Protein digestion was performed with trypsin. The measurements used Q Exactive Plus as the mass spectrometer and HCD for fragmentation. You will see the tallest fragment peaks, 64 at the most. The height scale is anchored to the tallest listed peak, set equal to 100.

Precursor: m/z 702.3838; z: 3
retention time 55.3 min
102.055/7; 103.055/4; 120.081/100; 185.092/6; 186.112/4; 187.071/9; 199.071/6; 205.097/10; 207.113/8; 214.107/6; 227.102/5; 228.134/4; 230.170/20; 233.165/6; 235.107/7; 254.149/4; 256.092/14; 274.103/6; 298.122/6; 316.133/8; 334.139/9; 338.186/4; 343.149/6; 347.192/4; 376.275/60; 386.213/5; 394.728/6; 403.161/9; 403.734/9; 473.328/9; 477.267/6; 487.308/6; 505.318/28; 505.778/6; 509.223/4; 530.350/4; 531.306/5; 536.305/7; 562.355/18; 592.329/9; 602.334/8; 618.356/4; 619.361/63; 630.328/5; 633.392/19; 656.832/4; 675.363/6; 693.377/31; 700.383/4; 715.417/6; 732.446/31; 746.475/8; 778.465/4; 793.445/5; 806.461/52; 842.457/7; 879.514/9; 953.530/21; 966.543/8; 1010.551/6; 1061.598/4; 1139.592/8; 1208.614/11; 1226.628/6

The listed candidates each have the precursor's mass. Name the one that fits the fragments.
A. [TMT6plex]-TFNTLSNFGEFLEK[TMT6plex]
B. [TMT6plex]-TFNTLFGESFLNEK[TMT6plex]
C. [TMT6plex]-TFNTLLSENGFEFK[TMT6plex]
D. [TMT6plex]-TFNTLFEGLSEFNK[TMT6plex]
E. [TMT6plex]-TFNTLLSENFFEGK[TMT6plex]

Which one? B, [TMT6plex]-TFNTLFGESFLNEK[TMT6plex].

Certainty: almost certain
Interpreted peaks:
376.275  y(1)
505.318  y(2)
619.361  y(3)
732.446  y(4)
879.514  y(5)
966.543  y(6)
592.329  b(3)
693.377  b(4)
806.461  b(5)
953.530  b(6)
1010.551  b(7)
1139.592  b(8)
1226.628  b(9)
487.308  y(2)-H2O
602.334  y(3)-NH3
715.417  y(4)-NH3
675.363  b(4)-H2O
1208.614  b(9)-H2O
778.465  a(5)
187.071  internal GE
205.097  internal FG
207.113  internal SF-CO
228.134  internal LN
235.107  internal SF
256.092  internal GES-H2O
274.103  internal GES
334.139  internal FGE
102.055  imm E
120.081  imm F
230.170  intact tag